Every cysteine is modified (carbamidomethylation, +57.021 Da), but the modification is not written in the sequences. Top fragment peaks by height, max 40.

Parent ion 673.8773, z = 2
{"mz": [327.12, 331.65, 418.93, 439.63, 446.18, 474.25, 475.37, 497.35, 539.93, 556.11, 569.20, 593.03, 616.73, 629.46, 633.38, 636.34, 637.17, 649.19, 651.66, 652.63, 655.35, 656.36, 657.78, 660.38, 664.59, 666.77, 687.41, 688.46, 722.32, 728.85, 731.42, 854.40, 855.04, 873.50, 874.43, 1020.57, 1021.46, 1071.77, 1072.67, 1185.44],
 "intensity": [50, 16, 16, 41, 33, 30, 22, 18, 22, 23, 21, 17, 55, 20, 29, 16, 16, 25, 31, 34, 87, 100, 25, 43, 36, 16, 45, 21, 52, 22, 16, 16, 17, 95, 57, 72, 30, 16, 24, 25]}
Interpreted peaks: y7 687.41, y8 +W 873.50, y9 +F 1020.57, y11^2 +IV 616.73, b4 327.12, b5 +F 474.25, b6 +W 660.38, b7 +A 731.42, b10 +DLI 1072.67, y12-H2O^2 636.34, precursor-H2O^2 664.59, y7 13C 688.46, y8 13C 874.43, y9 13C 1021.46
Candidate: GGIVFWADLIGAK
Confidence in the match: 0.90
Could also be: nothing close
Calculated monoisotopic mass: 1345.7394 Da; Precursor neutral mass: 1345.740 Da

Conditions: The sample material stems from Ceratopteris richardii. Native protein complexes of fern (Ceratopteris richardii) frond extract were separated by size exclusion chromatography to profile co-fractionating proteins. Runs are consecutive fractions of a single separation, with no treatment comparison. Conditions of this sample: run type: fraction series; material: frond extract; extract: native extract, size exclusion chromatography. The digesting enzyme was trypsin. MS instrument: Orbitrap Fusion. The fragment scans are low resolution (about ±0.5 m/z).